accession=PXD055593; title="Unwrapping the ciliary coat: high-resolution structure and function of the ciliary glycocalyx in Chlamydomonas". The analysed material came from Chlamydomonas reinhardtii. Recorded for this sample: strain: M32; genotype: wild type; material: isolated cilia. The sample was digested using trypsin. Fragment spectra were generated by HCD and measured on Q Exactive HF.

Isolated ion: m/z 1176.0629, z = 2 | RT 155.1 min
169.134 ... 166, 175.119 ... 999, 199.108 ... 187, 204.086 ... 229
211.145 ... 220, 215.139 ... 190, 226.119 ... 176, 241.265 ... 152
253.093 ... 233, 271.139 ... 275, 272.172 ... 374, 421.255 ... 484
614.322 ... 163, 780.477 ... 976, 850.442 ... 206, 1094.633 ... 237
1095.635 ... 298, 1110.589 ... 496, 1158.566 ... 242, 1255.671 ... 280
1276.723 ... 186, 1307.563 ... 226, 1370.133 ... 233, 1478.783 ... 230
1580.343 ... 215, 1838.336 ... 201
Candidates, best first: {"AAQQSAHDAVM(ox)DFILSGGDFVR": "about even, 60%", "anything else": "about even, 40%"}
Measured neutral mass: 2350.111 Da
Fragment assignments: {"175.119": "y1", "271.139": "b3", "421.255": "y3", "850.442": "y8", "1110.589": "y10"}